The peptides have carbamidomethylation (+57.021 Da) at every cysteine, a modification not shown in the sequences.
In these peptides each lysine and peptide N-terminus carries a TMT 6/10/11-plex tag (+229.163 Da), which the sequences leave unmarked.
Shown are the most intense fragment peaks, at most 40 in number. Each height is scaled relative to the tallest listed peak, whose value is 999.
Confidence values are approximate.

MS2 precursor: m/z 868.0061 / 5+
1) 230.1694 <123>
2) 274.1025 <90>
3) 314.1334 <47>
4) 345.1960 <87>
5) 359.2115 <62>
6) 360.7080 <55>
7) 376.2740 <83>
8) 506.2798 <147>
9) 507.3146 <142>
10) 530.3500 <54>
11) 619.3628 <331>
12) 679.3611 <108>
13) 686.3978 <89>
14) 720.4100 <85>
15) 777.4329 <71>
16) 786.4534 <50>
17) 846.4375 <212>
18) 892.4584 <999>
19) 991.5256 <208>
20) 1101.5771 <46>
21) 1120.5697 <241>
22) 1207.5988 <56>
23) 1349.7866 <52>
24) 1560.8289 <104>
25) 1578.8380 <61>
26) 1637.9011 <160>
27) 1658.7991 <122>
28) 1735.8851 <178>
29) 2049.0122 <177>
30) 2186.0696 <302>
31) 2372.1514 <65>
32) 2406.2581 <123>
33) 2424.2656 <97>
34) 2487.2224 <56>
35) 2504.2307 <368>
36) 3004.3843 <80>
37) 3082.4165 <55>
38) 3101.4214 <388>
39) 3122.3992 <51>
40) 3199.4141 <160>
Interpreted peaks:
376.2740	y1+ +K
507.3146	y2+ +M
679.3611	y4+ +GD
1349.7866	y8+
359.2115	b1+ +E
506.2798	b2+ +F
619.3628	b3+ +I
720.4100	b4+ +T
777.4329	b5+ +G
892.4584	b6+ +D
991.5256	b7+ +V
1120.5697	b8+ +E
2049.0122	y14-H2O+
2186.0696	y15-H2O+
2372.1514	y16-H2O+
3004.3843	y22-H3PO4+
274.1025	internal TGD
230.1694	intact tag
Match: EFITGDVEP[Oxidation]T[Phospho]DAESEWHSENEEEEKLAGDMK at M+1
Posterior probability: 45%
Alternative assignments: EFITGDVEPT[Phospho]DAESEW[Oxidation]HSENEEEEKLAGDMK at M+1 25%; EFITGDVEPT[Phospho]DAESEWH[Oxidation]SENEEEEKLAGDMK at M+1 20%
These differ only in where the modification sits.
Protein match: Nucleosome assembly protein 1-like 4 (NAP1L4, Q99733); Location: 108-138

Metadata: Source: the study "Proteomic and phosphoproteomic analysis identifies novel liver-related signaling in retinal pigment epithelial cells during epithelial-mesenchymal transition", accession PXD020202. Organism(s): Homo sapiens. Urea lysis, reduction/alkylation, trypsin digestion, TMT 10-plex labelling, high-pH reversed-phase fractionation (24 global, 12 Fe3+-IMAC phospho fractions), nano C18 LC on Q Exactive, data-dependent HCD top 12. Sample details: strain: hiPSC-derived retinal pigment epithelium (from IMR-90 fibroblast iPSCs); material: cells. The digestion used trypsin. Acquisition instrument: Q Exactive. Fragment peaks have been charge-reduced to 1+ wherever their charge could be determined.